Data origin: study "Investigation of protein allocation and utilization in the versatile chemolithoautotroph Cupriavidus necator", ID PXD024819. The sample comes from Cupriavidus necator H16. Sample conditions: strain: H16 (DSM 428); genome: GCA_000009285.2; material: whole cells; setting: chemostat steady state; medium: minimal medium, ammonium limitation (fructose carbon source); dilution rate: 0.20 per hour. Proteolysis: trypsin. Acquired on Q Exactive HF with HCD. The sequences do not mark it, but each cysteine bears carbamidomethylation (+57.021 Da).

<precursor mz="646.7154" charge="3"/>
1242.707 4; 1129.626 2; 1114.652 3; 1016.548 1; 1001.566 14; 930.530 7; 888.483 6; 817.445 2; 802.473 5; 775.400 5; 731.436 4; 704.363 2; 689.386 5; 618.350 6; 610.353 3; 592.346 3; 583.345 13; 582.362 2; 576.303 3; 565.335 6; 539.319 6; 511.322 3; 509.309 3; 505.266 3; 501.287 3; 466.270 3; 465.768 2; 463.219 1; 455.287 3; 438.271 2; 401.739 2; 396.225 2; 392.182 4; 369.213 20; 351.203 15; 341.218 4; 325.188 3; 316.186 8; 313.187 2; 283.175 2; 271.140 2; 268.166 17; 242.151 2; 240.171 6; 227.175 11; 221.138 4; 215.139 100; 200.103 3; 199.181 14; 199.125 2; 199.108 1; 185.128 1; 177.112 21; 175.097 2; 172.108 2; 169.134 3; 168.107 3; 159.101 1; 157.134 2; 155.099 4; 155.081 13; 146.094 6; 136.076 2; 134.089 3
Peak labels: 215.139 y2 | 316.186 y3 | 583.345 y6 | 227.175 b2 | 455.287 b4 | 618.350 b5 | 731.436 b6 | 802.473 b7 | 930.530 b8 | 1001.566 b9 | 1114.652 b10 | 1242.707 b12 | 565.335 y6-H2O | 199.181 a2 | 155.081 PG internal | 157.134 LA-CO internal | 172.108 AQ-CO internal | 185.128 LA internal | 199.108 TP internal | 200.103 AQ internal | 242.151 IAG internal | 268.166 GLP internal | 271.140 AQA internal | 313.187 LAQ internal | 325.188 GLPG internal | 369.213 PGLT internal | 392.182 LDY internal | 463.219 DYLA internal | 466.270 PGLTP internal | 505.266 LLDY internal | 136.076 Y immonium
Proposed peptides:
1) LLLDYLAQAIAGLPGLTPV | 0.99
Calculated mass: 1937.1238 Da
Precursor mass error: +0.3 ppm
Backbone bonds with an ion: 12 of 18
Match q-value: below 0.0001
Protein match: LysR family transcriptional regulator (H16_B2512, Q0JY80)
Protein's organism: Cupriavidus necator